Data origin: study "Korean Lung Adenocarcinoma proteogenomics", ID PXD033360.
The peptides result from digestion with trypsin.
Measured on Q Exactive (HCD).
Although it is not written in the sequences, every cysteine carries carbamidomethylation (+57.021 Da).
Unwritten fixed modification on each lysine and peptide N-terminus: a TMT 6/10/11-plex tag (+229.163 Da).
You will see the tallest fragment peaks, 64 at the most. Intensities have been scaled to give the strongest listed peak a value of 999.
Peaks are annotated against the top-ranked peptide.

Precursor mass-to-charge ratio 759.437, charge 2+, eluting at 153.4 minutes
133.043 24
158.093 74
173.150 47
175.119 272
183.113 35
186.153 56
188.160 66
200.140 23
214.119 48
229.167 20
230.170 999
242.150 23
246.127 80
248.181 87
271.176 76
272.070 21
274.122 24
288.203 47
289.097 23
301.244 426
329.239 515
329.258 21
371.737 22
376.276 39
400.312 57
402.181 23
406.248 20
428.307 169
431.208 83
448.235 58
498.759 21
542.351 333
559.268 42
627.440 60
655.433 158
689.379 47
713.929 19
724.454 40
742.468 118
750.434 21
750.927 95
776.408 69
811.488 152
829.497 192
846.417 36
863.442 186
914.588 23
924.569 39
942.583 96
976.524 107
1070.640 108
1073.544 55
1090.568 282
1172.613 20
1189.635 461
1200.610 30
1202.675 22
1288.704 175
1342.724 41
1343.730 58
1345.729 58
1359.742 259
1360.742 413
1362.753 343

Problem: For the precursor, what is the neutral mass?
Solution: 1516.859 Da [(m/z − 1.00728) × 2].

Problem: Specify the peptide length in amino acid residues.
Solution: Residues: 11.

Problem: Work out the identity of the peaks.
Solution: 133.043 immonium C(cam), 158.093 y1-17, 175.119 y1, 214.119 VN internal, 230.170 cleaved tag, 242.150 LQ internal, 246.127 CL-28 internal, 271.176 y2-17, 274.122 CL internal, 288.203 y2, 289.097 QC internal, 301.244 a1, 329.239 b1, 400.312 a2, 402.181 LQC internal, 428.307 b2, 431.208 y3-17, 448.235 y3, 542.351 b3, 559.268 y4-17, 627.440 a4, 655.433 b4, 689.379 y5, 724.454 b5-18, 742.468 b5, 750.434 parent-18(2+), 750.927 parent-17(2+), 776.408 y6, 811.488 b6-18, 829.497 b6, 846.417 y7-17, 863.442 y7, 914.588 a7, 924.569 b7-18, 942.583 b7, 976.524 y8, 1070.640 b8, 1073.544 y9-17, 1090.568 y9, 1172.613 y10-17, 1189.635 y10

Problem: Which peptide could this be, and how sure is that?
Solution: VVNISSLQCLR
Confidence: 0.99